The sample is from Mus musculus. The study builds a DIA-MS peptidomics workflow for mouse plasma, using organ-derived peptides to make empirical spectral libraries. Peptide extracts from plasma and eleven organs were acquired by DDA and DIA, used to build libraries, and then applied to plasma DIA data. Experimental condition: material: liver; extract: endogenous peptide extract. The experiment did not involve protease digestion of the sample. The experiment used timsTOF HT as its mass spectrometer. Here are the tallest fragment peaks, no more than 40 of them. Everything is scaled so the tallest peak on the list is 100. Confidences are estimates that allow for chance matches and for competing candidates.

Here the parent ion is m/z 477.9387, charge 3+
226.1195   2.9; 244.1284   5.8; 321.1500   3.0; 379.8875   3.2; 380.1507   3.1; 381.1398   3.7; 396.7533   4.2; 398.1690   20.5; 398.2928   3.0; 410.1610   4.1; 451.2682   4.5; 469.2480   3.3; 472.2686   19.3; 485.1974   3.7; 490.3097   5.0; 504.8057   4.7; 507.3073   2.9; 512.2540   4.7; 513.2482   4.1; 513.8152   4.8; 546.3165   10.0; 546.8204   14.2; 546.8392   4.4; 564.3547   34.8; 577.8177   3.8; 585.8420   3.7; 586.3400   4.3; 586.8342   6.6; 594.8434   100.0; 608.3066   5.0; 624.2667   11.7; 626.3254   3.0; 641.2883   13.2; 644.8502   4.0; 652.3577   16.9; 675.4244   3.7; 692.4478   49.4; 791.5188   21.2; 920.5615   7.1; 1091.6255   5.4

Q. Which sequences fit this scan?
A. KDPGNEVKLRLY, firm, 99%

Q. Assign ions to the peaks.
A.
y_3 451.2682
y_4 564.3547
y_5 692.4478
y_6 791.5188
y_7 920.5615
y_9 1091.6255
y_9 2+ 546.3165
y_10 2+ 594.8434
y_11 2+ 652.3577
b_2 244.1284
b_5 512.2540
b_6 641.2883
b_6 2+ 321.1500
y_5-NH3 675.4244
y_10-H2O 2+ 585.8420
b_2-H2O 226.1195
b_6-NH3 624.2667
precursor-NH3 3+ 472.2686
internal PGNE 398.1690
internal KLR 398.2928
y_10-H2O 2+ 13C 586.3400

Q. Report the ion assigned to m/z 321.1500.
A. At m/z 321.1500: b_6 2+, corresponding to the first 6 residues (KDPGNE), charge 2+.

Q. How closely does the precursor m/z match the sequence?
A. The m/z should be 477.9367 in theory, so the error is +4.3 ppm.